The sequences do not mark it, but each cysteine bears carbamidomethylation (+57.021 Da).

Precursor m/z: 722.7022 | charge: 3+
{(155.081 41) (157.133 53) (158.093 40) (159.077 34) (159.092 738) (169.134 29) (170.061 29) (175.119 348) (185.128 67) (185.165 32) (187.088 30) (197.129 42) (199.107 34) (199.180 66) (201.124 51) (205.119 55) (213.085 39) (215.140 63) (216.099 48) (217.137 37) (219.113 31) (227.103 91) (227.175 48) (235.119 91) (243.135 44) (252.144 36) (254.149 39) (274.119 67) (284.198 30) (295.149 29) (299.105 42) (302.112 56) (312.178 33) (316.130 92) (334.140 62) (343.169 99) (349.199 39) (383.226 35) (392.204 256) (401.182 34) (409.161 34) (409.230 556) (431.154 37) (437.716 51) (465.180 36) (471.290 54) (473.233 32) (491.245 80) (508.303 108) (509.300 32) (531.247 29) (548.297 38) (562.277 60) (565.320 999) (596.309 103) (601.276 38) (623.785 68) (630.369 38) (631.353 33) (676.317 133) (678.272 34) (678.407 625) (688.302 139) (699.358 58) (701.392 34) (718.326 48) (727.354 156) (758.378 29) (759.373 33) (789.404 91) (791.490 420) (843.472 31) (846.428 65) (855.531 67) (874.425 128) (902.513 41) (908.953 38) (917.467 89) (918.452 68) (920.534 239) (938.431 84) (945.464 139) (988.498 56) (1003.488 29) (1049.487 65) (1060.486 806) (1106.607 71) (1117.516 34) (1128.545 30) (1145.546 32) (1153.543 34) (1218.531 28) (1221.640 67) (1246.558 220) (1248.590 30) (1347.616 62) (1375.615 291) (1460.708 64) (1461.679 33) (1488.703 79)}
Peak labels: 565.320: y(5), 1060.486: b(10), 159.092: imm W, 678.407: y(6), 409.230: y(3), 791.490: y(7), 175.119: y(1), 1375.615: b(12), 392.204: y(3)-NH3, 920.534: y(8), 1246.558: b(11), 727.354: b(7), 688.302: b(12)++, 945.464: b(9), 874.425: b(8), 508.303: y(4), 596.309: b(6), 343.169: b(3), 316.130: int WE, 235.119: int PH, 917.467: a(9), 1488.703: b(13), 1106.607: y(9), 623.785: b(11)++, 1221.640: y(10), 274.119: int DW-CO, 199.180: int LI-CO, 846.428: a(8), 1460.708: a(13), 215.140: int EL-CO, 1347.616: a(12), 334.140: int FAD, 699.358: a(7), 302.112: int DW, 205.119: y(3)++, 437.716: b(8)++, 227.175: int LI, 243.135: int EL, 197.129: int VP, 902.513: y(8)-H2O, 155.081: int PG, 158.093: y(1)-NH3, 254.149: int PGV, 548.297: y(5)-NH3, 431.154: int DWE, 465.180: int MFAD, 159.077: a(2), 312.178: y(2), 473.233: b(9)++, 219.113: int FA, 284.198: int LIG, 295.149: y(2)-NH3, 169.134: int VP-CO
Matches: {"GERPGVMFADWELIGVPHR": 0.99}
Share of listed intensity explained: 79%; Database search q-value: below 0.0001; Precursor neutral mass: 2165.085 Da

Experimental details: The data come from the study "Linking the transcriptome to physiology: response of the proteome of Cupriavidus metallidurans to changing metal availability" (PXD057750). Origin (species): Cupriavidus metallidurans CH34. Sample conditions: medium: Tris-buffered mineral salt medium with sodium gluconate. Protease used: trypsin. Tandem mass spectra were obtained on Orbitrap Exploris 480 by means of HCD fragmentation.